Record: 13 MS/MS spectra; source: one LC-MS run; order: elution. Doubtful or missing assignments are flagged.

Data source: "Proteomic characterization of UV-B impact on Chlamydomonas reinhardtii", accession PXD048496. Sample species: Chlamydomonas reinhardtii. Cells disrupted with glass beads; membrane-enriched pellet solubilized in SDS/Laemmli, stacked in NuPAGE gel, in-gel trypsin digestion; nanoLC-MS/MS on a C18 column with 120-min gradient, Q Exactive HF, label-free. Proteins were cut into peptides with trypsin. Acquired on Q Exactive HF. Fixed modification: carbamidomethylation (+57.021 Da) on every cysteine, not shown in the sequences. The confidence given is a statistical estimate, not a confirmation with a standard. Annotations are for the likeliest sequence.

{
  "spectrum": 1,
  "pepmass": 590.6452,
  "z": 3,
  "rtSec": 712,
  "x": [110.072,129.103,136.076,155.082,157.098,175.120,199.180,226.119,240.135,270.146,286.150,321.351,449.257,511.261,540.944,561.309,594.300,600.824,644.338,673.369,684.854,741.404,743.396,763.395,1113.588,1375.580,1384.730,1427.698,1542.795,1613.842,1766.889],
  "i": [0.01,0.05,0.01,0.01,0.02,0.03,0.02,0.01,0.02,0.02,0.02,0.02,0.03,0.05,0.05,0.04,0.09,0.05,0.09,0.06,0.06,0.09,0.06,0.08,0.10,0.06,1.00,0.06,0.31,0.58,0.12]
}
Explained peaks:
175.120 → y1
600.824 → y13 2+
644.338 → y14 2+
1384.730 → y15
743.396 → y16 2+
1542.795 → y17
1613.842 → y18
157.098 → b2
286.150 → y3-NH3
763.395 → y17-NH3 2+
129.103 → a2
Top hit: GVAGTPSSARPTSAVGAGAR [probable, 90%]
From protein: Ankyrin repeat domain-containing protein 54 (CHLRE_16g682450v5, A0A2K3CUY8); Position in protein: 111-130; Order not fixed by the main ion series: G1-V2, S8-A19

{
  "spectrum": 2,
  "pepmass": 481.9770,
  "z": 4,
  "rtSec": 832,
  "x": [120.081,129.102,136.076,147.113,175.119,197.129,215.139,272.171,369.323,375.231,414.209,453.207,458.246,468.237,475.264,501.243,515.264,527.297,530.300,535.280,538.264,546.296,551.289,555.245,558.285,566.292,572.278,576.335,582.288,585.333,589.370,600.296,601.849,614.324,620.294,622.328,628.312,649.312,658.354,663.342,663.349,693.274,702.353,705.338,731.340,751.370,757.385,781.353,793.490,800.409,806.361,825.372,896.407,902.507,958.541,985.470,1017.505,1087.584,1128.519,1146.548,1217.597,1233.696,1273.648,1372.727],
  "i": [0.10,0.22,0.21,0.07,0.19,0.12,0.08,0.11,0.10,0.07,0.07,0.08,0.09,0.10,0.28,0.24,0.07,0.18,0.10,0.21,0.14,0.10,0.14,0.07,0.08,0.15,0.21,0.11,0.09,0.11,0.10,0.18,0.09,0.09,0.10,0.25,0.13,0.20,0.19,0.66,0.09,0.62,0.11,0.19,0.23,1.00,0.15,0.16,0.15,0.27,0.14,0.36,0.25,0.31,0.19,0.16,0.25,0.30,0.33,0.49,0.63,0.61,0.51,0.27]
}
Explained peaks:
175.119 → y1
453.207 → y3
566.292 → y4
663.349 → y5
800.409 → y6
546.296 → y8 2+
705.338 → y11 2+
555.245 → b6-H2O
136.076 → Y immonium
Top hit: GSELEGCTYKHPLYDR [probable, 90%]
From protein: isoleucine--tRNA ligase (CHLRE_16g689871v5, A0A2K3CW82); Position in protein: 396-411; Order not fixed by the main ion series: G1-E5, G6-T8, Y9-K10, Y14-D15

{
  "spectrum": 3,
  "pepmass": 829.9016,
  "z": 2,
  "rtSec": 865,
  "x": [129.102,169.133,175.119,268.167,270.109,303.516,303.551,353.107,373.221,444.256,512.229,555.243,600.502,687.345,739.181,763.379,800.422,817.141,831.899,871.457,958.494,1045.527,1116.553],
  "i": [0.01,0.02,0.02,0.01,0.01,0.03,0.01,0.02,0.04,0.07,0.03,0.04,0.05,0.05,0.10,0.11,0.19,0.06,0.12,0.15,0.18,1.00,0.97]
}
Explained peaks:
175.119 → y1
373.221 → y3
444.256 → y4
800.422 → y8
871.457 → y9
958.494 → y10
1045.527 → y11
1116.553 → y12
763.379 → y17-H2O 2+
268.167 → PVA internal
Top hit: DSSGPVASSAGAVEAPTR [probable, 90%]
From protein: Transmembrane 19 (CHLRE_17g726350v5, A0A2K3CQP3); Position in protein: 102-119; Order not fixed by the main ion series: D1-V6, G11-E14, P16-T17

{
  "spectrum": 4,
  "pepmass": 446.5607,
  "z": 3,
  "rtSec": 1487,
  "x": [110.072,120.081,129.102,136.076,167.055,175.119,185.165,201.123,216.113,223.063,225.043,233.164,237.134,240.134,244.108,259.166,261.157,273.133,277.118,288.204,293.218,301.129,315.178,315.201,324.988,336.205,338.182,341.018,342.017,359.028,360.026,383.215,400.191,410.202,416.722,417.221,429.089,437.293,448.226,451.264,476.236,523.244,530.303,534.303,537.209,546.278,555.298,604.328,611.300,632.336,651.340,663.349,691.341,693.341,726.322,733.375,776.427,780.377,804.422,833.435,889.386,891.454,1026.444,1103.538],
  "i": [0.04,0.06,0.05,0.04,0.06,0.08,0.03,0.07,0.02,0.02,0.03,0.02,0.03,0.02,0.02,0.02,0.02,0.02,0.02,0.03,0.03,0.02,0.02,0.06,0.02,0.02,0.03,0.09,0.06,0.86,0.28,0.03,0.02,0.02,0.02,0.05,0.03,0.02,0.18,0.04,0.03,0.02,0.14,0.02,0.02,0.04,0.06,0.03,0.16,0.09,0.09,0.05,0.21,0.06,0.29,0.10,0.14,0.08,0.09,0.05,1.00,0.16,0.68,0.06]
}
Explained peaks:
175.119 → y1
338.182 → y2
451.264 → y3
611.300 → y4
726.322 → y5
889.386 → y6
1026.444 → y7
185.165 → a2
336.205 → VVH internal
110.072 → H immonium
136.076 → Y immonium
Top hit: IVVHYDCLYR [secure, 99%]
From protein: peptidylprolyl isomerase (CHLRE_10g466850v5, A0A2K3DCA6); Position in protein: 52-61; Order not fixed by the main ion series: I1-V3

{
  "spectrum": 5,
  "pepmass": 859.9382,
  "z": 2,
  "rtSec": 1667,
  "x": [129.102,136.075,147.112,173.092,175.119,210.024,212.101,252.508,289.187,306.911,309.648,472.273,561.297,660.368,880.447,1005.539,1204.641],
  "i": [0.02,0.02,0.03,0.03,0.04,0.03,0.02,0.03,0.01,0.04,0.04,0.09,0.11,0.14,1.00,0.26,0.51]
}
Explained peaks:
147.112 → y1
289.187 → y3
561.297 → y7
660.368 → y8
880.447 → y10
1204.641 → y14
173.092 → b2
129.102 → y1-H2O
212.101 → GPG internal
136.075 → Y immonium
Top hit: TALGDGPGGIGYVSGGAAAK [probable, 90%]
From protein: PHD-type domain-containing protein (CHLRE_16g694208v5, A0A2K3CSE1); Position in protein: 1880-1899; Order not fixed by the main ion series: T1-A2, L3-G6, P7-I10, G11-Y12, S14-A17

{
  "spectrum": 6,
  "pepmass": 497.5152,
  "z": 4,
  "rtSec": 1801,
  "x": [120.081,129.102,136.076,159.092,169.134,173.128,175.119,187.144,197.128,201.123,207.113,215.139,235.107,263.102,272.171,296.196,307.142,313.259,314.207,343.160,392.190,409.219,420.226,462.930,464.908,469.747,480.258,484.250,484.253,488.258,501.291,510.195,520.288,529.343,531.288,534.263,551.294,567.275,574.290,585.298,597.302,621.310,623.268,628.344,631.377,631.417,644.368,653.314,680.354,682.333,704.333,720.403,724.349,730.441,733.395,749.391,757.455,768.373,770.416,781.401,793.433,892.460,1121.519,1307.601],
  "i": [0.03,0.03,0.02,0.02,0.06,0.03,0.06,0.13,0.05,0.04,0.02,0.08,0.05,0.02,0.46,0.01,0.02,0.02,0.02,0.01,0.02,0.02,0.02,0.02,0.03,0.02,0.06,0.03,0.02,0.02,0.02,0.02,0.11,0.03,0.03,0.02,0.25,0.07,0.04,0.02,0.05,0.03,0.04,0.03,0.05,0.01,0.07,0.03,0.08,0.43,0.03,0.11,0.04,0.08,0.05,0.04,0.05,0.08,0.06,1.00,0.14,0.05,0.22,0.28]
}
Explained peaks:
175.119 → y1
272.171 → y2
484.253 → y4
585.298 → y5
770.416 → y7
159.092 → W immonium
Top hit: IPVVWDEQHIGKTPDPR [probable, 90%]
From protein: Isopropylmalate dehydrogenase-like domain-containing protein (CHLRE_02g143250v5, A0A2K3E3Z0); Position in protein: 37-53; Order not fixed by the main ion series: I1-I10, G11-K12, P14-D15

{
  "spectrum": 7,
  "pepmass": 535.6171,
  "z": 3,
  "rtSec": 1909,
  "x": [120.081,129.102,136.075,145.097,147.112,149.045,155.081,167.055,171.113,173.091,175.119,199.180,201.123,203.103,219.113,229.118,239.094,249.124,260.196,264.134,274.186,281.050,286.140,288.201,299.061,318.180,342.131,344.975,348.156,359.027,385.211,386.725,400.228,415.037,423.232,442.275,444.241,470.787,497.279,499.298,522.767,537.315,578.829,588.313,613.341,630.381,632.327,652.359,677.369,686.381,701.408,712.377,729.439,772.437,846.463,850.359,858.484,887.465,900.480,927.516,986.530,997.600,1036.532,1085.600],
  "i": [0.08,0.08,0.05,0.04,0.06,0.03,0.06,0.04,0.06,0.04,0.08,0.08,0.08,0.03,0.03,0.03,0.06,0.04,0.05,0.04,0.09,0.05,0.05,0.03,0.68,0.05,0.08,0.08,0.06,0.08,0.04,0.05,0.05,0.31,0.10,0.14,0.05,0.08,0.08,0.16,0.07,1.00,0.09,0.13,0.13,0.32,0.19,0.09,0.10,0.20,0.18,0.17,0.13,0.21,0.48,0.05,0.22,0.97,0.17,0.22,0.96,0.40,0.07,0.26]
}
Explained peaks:
175.119 → y1
588.313 → y5
701.408 → y6
772.437 → y7
386.725 → y7 2+
887.465 → y8
444.241 → y8 2+
986.530 → y9
1085.600 → y10
578.829 → y11 2+
652.359 → y12 2+
173.091 → b2
155.081 → b2-H2O
145.097 → a2
286.140 → VDA internal
318.180 → FAV internal
348.156 → EFA internal
120.081 → F immonium
Top hit: ATEFAVVDAINKGNR [secure, 99%]
From protein: 3-oxo-5-alpha-steroid 4-dehydrogenase C-terminal domain-containing protein (CHLRE_17g720950v5, A8J6E6); Position in protein: 246-260; Order not fixed by the main ion series: A1-T2, N11-N14

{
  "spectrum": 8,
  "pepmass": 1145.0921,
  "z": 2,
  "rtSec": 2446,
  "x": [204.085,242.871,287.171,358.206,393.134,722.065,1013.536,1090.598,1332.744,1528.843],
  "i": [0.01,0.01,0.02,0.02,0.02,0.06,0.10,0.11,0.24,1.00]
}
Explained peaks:
1090.598 → y10
1332.744 → y12
1528.843 → y14
Top hit: GSGIANTCPVLESGTTNLKELK [uncertain, 60%] / other [uncertain, 40%]

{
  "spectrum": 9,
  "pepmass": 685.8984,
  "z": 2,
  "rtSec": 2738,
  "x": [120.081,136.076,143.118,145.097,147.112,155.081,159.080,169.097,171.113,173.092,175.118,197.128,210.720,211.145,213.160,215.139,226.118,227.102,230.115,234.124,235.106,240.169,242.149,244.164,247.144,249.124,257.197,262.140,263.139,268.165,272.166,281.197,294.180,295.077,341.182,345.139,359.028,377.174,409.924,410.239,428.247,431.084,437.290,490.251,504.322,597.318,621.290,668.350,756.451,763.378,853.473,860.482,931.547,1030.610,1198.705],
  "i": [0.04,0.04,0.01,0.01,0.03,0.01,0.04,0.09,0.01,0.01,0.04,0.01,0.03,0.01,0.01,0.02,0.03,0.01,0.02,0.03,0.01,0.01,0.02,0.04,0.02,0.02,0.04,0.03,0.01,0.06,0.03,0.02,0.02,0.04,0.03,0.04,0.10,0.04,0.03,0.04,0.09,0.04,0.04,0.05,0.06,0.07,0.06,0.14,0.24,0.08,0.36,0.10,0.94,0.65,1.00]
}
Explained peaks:
147.112 → y1
931.547 → y8
1030.610 → y9
1198.705 → y11
173.092 → b2
341.182 → b4
155.081 → b2-H2O
145.097 → a2
242.149 → a3
143.118 → AV-CO internal
169.097 → PA internal
171.113 → AV internal
213.160 → IV internal
268.165 → PAV internal
Top hit: ATPAVSEIVDKLK [probable, 85%] / other [outside chance, 15%]
From protein: Uncharacterized protein (CHLRE_13g581650v5, A0A2K3D0E8); Position in protein: 33-45; Order not fixed by the main ion series: A1-T2, P3-A4, S6-L12

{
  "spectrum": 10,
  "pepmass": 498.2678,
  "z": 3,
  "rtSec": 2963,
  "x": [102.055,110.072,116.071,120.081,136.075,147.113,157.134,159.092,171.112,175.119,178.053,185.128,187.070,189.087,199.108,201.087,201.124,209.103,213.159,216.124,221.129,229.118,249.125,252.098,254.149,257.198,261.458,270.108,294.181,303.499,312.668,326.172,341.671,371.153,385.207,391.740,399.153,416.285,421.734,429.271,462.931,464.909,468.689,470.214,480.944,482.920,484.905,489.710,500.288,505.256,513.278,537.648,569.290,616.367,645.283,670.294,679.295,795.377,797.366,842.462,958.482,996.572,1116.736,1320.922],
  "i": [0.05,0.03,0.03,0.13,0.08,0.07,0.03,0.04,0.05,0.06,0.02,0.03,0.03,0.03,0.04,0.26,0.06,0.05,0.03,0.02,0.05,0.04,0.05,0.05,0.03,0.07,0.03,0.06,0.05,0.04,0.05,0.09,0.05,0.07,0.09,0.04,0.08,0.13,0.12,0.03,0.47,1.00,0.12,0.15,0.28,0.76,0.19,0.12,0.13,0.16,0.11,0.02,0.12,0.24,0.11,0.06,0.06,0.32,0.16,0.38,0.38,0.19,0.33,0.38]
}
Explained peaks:
147.113 → y1
416.285 → y4
616.367 → y6
842.462 → y8
421.734 → y8 2+
189.087 → b2
385.207 → b4-H2O
102.055 → E immonium
120.081 → F immonium
Top hit: STLTFTPEAEGLVK [probable, 90%]
From protein: ATP synthase subunit alpha, chloroplastic (atpA, P26526); Position in protein: 478-491; Order not fixed by the main ion series: S1-T2, L3-T6, P7-E8, A9-E10, G11-V13

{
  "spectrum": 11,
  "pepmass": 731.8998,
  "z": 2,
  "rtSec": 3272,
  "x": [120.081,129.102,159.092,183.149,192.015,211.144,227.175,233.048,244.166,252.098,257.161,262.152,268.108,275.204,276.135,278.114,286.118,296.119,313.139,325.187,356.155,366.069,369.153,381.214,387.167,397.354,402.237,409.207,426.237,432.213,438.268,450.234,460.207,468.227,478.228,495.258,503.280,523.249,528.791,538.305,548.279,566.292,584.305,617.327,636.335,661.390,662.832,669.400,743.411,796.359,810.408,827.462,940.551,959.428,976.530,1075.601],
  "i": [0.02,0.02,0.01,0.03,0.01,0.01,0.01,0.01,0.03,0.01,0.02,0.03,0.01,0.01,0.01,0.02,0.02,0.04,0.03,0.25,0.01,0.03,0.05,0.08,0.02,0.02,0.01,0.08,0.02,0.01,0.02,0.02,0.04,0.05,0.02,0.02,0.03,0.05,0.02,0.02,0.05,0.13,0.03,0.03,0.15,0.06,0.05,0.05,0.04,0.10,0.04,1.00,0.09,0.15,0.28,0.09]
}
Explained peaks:
244.166 → y2
402.237 → y4
503.280 → y5
617.327 → y6
827.462 → y8
940.551 → y9
296.119 → b3
409.207 → b4
523.249 → b5
636.335 → b6
129.102 → y1-H2O
278.114 → b3-H2O
381.214 → a4
495.258 → a5
183.149 → PI-CO internal
211.144 → PI internal
325.187 → PIN internal
426.237 → PLNT internal
438.268 → PINI internal
584.305 → PLNTSA internal
Top hit: [Gln->pyro-Glu]-QSPINIPLNTSAPK [secure, 99%]
From protein: Carbonic anhydrase (CAH3, Q39588); Position in protein: 96-109; Order not fixed by the main ion series: Q1-P3, P7-L8, S11-A12, P13-K14

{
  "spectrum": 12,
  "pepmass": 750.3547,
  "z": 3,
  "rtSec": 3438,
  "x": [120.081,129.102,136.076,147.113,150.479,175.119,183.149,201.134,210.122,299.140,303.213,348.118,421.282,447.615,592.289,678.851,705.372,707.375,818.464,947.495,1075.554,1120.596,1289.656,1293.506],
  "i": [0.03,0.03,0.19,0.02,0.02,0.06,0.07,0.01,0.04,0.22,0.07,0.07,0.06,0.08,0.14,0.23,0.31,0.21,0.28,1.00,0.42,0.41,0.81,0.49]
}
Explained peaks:
175.119 → y1
303.213 → y2
592.289 → y4
705.372 → y5
818.464 → y6
947.495 → y7
1289.656 → y10
299.140 → a2
136.076 → Y immonium
Top hit: YYGGNEYIDQVELLCEKR [probable, 90%]
From protein: Serine hydroxymethyltransferase (CHLRE_09g411900v5, A8J4R9); Position in protein: 103-120; Order not fixed by the main ion series: Y1-I8, D9-V11, C15-E16

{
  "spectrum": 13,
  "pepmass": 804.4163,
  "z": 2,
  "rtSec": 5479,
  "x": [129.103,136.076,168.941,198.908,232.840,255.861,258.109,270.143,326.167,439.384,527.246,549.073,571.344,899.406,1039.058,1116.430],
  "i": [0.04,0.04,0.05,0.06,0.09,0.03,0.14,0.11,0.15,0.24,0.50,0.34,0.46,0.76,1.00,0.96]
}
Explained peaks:
571.344 → y5
270.143 → b3
527.246 → b5
129.103 → y1-H2O
136.076 → Y immonium
Top hit: [Acetyl]-GGLQEFYTVPDIVK [uncertain, 60%] / other [uncertain, 40%]